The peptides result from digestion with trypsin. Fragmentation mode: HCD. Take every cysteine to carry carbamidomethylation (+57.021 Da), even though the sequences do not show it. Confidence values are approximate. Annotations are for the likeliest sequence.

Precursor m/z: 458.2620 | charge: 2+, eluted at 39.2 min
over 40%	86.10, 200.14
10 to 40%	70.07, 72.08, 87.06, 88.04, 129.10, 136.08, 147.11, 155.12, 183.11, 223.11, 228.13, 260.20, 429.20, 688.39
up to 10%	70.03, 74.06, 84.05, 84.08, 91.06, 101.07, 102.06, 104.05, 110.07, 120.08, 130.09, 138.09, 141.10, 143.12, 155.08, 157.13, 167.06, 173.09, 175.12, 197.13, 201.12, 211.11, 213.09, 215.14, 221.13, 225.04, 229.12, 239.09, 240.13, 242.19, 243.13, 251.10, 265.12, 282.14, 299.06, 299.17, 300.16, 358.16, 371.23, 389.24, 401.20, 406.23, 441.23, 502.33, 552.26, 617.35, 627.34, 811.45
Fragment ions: {"147.11": "y1", "260.20": "y2", "389.24": "y3", "502.33": "y4", "617.35": "y5", "688.39": "y6", "228.13": "b2", "299.17": "b3", "129.10": "y1-H2O", "130.09": "y1-NH3", "242.19": "y2-H2O", "371.23": "y3-H2O", "211.11": "b2-NH3", "282.14": "b3-NH3", "87.06": "a1", "200.14": "a2", "201.12": "DL-CO internal", "215.14": "LE-CO internal", "229.12": "DL internal", "243.13": "LE internal", "300.16": "LAD internal", "358.16": "DLE internal", "429.20": "ADLE internal", "84.05": "imm(E-H2O)", "84.08": "imm(K-NH3)", "86.10": "imm(L/I)", "88.04": "imm(D)", "102.06": "imm(E)"}
Candidate: NLADLEIK
Confidence in the match: confident
Could also be: n/a
Monoisotopic mass: 914.5073 Da
Error: +2.3 ppm
Matched intensity: 64%
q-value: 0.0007
Order not fixed by the main ion series: N1-L2